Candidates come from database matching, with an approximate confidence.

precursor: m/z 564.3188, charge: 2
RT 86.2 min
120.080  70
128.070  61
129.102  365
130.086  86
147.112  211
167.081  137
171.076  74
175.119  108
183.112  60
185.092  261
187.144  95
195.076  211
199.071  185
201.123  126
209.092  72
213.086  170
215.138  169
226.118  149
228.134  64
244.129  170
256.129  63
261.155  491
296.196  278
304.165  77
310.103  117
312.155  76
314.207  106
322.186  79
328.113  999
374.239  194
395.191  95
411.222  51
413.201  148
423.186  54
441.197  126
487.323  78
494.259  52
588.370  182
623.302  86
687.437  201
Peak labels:
  147.112 y_1 +K
  261.155 y_2 +N
  374.239 y_3 +I
  487.323 y_4 +L
  588.370 y_5 +T
  687.437 y_6 +V
  213.086 b_2 +[+26.0157]-EG
  328.113 b_3 +D
  441.197 b_4 +I
  129.102 y_1-H2O
  130.086 y_1-NH3
  244.129 y_2-NH3
  195.076 b_2-H2O
  310.103 b_3-H2O
  423.186 b_4-H2O
  623.302 b_6-H2O
  128.070 a_1
  185.092 a_2
  413.201 a_4
  183.112 int VT-H2O
  187.144 int TL-CO
  201.123 int VT
  215.138 int TL
  228.134 int IN
  296.196 int IVT-H2O
  314.207 int IVT
Top hit: [+26.0157]-EGDIVTLINK 0.85
Mods: an acetaldehyde adduct on the N-terminus | Theoretical neutral mass: 1126.6234 Da | Cleavages seen: 8 of 9 | Species: Homo sapiens | Observed mass: 1126.623 Da

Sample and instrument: Species sampled: Homo sapiens. Recorded for this sample: strain: OCI-AML5; material: cells. Proteolysis: trypsin. Recorded with HCD fragmentation (instrument: Q Exactive HF).